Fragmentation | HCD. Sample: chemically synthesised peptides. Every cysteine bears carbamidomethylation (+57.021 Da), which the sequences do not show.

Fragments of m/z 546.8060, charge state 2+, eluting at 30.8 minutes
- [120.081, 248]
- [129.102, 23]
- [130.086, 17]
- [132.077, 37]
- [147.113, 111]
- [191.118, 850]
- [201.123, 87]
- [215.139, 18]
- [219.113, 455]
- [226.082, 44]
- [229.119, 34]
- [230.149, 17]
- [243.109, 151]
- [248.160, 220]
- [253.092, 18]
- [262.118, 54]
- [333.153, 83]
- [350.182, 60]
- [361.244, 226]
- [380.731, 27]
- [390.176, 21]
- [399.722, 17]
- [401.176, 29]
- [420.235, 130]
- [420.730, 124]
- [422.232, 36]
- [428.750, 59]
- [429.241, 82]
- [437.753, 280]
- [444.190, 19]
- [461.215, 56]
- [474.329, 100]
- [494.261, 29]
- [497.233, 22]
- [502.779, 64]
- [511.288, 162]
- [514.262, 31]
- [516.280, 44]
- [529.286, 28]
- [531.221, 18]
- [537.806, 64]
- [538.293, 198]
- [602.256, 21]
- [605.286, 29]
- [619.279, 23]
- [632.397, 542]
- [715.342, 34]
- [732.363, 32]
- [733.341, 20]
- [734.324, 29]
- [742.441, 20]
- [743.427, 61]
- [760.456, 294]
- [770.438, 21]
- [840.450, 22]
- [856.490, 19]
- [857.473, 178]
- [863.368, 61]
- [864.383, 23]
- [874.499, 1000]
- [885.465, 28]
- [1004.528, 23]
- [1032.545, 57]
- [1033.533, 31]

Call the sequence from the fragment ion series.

The precursor at m/z 546.8060, charge 2+, has a neutral mass of 1091.597 Da.

Reading the y ions from the C-terminus, with water plus a proton (19.018) as the start:
y1 147.113: +128.095 = K
y2 248.160: +101.047 = T
y3 361.244: +113.084 = L/I
y4 474.329: +113.085 = L/I
y6 632.397: +158.068 = possibly A + S, or G + T (order not shown)
y7 760.456: +128.059 = Q
y8 874.499: +114.043 = N
Step from the final y ion to the whole peptide (MH+): 218.11 = possibly A + F (order not shown)

b ladder (N-terminus first), start = proton (1.007):
b2 219.113: +218.106 = possibly A + F (order not shown)
b3 333.153: +114.040 = N
b4 461.215: +128.062 = Q
b6 619.279: +158.064 = possibly A + S, or G + T (order not shown)
b7 732.363: +113.084 = L/I
From the last b ion to the whole peptide (MH+, less water): 342.23 = a gap, left open

Together the steps give [218.106]NQ[158.064]LLTK, with each open stretch written as its mass. Mass does not tell L from I, so L stands for either.

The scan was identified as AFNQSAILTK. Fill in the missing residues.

- AF: calculated 218.106, observed 218.106
- SA: calculated 158.069, observed 158.064
The whole peptide comes to 1091.598 Da, against 1091.597 measured.

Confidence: confident
What each peak is: y1 = 147.113; y2 = 248.160; y3 = 361.244; y4 = 474.329; y6 = 632.397; y7 = 760.456; y7++ = 380.731; y8 = 874.499; y8++ = 437.753; y9++ = 511.288; b2 = 219.113; b3 = 333.153; b4 = 461.215; b6 = 619.279; b7 = 732.363; y1-H2O = 129.102; y1-NH3 = 130.086; y2-H2O = 230.149; y7-H2O = 742.441; y7-NH3 = 743.427; y8-H2O = 856.490; y8-NH3 = 857.473; y8-H2O++ = 428.750; y8-NH3++ = 429.241; y9-NH3++ = 502.779; b4-NH3 = 444.190; b5-NH3 = 531.221; b6-NH3 = 602.256; b7-NH3 = 715.342; a2 = 191.118; p-H2O++ = 537.806; p-NH3++ = 538.293; int. LT = 215.139; int. NQ = 243.109; int. FN = 262.118; int. FNQ = 390.176; int. NQSA = 401.176; F immonium = 120.081